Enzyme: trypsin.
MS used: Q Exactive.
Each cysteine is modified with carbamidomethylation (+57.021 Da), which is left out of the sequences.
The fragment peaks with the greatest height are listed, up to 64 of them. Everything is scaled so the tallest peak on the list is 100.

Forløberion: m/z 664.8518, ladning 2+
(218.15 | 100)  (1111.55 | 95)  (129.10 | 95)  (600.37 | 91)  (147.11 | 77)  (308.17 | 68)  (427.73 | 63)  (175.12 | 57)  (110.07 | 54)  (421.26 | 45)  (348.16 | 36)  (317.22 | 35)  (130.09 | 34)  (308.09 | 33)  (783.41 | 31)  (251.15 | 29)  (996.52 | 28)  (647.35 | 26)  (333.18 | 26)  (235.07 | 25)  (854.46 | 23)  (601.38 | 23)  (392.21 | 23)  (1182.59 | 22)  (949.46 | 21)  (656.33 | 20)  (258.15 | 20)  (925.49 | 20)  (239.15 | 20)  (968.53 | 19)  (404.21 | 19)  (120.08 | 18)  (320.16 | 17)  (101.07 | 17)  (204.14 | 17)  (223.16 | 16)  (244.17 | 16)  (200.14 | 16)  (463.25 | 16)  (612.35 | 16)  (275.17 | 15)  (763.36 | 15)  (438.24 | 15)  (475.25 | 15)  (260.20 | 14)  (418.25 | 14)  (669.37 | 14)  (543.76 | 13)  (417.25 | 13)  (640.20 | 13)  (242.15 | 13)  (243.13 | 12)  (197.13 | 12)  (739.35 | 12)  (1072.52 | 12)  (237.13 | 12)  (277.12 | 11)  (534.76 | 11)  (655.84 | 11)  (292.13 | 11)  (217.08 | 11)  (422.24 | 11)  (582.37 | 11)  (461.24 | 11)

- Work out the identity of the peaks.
  - 147.11: y1
- 218.15: y2
- 333.18: y3
- 404.21: y4
- 475.25: y5
- 612.35: b6
- 669.37: b7
- 783.41: b8
- 392.21: b8^2
- 854.46: b9
- 427.73: b9^2
- 925.49: b10
- 463.25: b10^2
- 996.52: b11
- 1111.55: b12
- 1182.59: b13
- 129.10: y1-H2O
- 130.09: y1-NH3
- 200.14: y2-H2O
- 968.53: a11
- 656.33: parent-NH3^2
- 242.15: int(ALG)

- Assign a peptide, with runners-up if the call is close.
  1) RAEAALGNAAADAK	0.99

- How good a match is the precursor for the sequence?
  The deviation from the calculated m/z of 664.8495 is +3.5 ppm.

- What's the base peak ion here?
  The annotation at m/z 218.15 is y2, which stands for the last 2 residues (AK), charge 1+.